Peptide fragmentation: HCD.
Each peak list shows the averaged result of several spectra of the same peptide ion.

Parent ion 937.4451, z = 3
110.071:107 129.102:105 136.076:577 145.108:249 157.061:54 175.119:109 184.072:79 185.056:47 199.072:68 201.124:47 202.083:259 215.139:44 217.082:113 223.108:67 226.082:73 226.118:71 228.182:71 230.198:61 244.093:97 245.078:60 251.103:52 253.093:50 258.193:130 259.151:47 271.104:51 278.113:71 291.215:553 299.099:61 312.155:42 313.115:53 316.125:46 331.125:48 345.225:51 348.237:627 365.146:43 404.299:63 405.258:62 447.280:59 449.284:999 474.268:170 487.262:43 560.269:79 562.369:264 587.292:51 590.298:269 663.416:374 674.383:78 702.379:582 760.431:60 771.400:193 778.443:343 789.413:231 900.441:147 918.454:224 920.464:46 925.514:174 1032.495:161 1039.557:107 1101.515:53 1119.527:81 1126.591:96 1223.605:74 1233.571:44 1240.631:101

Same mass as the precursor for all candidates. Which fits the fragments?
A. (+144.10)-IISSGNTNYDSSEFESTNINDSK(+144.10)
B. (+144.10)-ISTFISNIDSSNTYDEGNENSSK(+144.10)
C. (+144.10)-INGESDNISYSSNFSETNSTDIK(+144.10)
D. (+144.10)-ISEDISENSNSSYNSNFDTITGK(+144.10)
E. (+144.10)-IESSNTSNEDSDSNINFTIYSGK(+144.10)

D, (+144.10)-ISEDISENSNSSYNSNFDTITGK(+144.10).

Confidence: 99%
Explained peaks: 136.076 imm Y, 145.108 whole tag, 184.072 int(NS-H2O), 199.072 int(SE-H2O), 201.124 int(IS), 202.083 int(NS), 215.139 int(TI), 217.082 int(SE), 223.108 int(SY-CO), 226.082 int(EN-H2O), 230.198 a(1), 244.093 int(EN), 245.078 int(ED), 251.103 int(SY), 258.193 b(1), 278.113 int(YN), 291.215 y(1), 313.115 int(SEN-H2O), 316.125 int(NSN), 331.125 int(SEN), 345.225 b(2), 348.237 y(2), 365.146 int(SYN), 449.284 y(3), 474.268 b(3), 562.369 y(4), 663.416 y(5), 674.383 a(5), 702.379 b(5), 760.431 y(6)-H2O, 771.400 b(6)-H2O, 778.443 y(6), 789.413 b(6), 900.441 b(7)-H2O, 918.454 b(7), 925.514 y(7), 1032.495 b(8), 1039.557 y(8), 1101.515 b(9)-H2O, 1119.527 b(9), 1126.591 y(9), 1223.605 y(10)-NH3, 1233.571 b(10), 1240.631 y(10)